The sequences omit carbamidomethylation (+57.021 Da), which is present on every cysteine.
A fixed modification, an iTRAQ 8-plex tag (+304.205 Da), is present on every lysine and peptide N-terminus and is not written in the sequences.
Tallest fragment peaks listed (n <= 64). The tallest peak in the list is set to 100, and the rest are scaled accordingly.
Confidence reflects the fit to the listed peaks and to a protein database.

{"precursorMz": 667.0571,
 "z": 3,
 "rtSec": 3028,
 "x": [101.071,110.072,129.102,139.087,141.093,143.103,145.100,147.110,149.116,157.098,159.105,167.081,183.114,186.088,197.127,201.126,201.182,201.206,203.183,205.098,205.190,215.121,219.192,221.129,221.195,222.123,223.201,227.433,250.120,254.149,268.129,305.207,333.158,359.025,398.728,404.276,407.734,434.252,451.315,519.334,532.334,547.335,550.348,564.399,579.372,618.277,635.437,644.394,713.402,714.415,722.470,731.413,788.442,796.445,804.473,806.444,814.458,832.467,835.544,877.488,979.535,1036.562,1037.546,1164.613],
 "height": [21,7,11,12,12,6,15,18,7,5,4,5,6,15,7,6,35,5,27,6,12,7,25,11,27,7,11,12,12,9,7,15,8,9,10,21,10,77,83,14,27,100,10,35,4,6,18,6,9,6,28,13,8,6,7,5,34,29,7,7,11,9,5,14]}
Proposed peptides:
#1 ELPSTFGQLSALK, 99%
Modified residues: only the fixed ones | Formula: C77[13C]14H151N21[15N]2O26 | Bonds covered: 12 of 12 | Measured neutral mass: 1998.149 Da | Residues whose order the peaks leave open: none
Identified fragments:
451.315 y1
564.399 y2
635.437 y3
722.470 y4
835.544 y5
434.252 b1
547.335 b2
644.394 b3
731.413 b4
832.467 b5
979.535 b6
1036.562 b7
1164.613 b8
713.402 b4-H2O
814.458 b5-H2O
519.334 a2
804.473 a5
186.088 int. GQ
205.098 int. FG
101.071 immonium Q

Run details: Material from Capra hircus was analysed. Cleavage enzyme: trypsin. Acquisition was done on Q Exactive HF.